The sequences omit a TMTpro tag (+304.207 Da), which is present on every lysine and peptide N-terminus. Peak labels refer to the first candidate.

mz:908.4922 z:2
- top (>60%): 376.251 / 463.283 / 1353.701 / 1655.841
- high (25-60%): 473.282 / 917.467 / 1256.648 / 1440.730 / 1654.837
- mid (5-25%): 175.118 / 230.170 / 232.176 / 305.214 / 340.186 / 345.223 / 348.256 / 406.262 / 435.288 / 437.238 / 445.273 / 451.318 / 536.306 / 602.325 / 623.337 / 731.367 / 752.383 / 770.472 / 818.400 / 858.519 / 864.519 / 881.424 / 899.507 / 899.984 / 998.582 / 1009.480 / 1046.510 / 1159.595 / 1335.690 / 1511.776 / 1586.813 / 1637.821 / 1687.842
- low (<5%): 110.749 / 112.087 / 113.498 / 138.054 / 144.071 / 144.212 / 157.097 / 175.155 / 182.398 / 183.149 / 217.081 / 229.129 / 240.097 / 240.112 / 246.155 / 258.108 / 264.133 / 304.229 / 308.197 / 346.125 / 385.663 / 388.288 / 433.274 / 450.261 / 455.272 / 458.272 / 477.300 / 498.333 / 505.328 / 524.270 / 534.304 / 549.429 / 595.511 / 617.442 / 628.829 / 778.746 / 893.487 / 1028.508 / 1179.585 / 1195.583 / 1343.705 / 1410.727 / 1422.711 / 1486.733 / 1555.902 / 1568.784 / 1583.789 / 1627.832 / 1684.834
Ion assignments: 175.118 (y1 +R), 246.155 (y2 +A), 345.223 (y3 +V), 473.282 (y4 +Q), 602.325 (y5 +E), 731.367 (y6 +E), 818.400 (y7 +S), 917.467 (y8 +V), 1046.510 (y9 +E), 1159.595 (y10 +L), 1256.648 (y11 +P), 628.829 (y11^2), 1353.701 (y12 +P), 1440.730 (y13 +S), 376.251 (b1 +A), 463.283 (b2 +S), 770.472 (b5 +PPL), 899.507 (b6 +E), 998.582 (b7 +V), 1343.705 (b10 +SEE), 229.129 (y2-NH3), 455.272 (y4-H2O), 1028.508 (y9-H2O), 1335.690 (y12-H2O), 1422.711 (y13-H2O), 445.273 (b2-H2O), 348.256 (a1), 435.288 (a2), 899.984 (parent-NH3^2), 217.081 (internal SE), 240.097 (internal EQ-H2O), 258.108 (internal EQ), 308.197 (internal PPL), 340.186 (internal PLE), 346.125 (internal SEE), 437.238 (internal PPLE), 536.306 (internal PPLEV), 623.337 (internal PPLEVS), 112.087 (Imm-R-NH3), 305.214 (intact tag)
Best match: ASPPLEVSEEQVAR - 99%
Precursor error: -0.0 ppm
Explained intensity: 68%
Cleavages seen: 13 of 13
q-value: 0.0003
Source protein: Ubiquitin-associated domain-containing protein 2 (Ubac2, Q8R1K1)
Residues: 300-313
Neutral mass: 1814.970 Da

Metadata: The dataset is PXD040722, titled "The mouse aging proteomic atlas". Source species: Mus musculus. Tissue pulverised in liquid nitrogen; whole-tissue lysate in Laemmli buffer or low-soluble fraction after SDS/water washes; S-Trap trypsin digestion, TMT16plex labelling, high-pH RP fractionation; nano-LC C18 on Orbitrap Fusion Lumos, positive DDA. Sample conditions: strain: C57BL/6J; genotype: wild type; mixed in run: ages 6, 15, 24 and 30 months. Digestion enzyme: trypsin. Instrument: Orbitrap Fusion Lumos.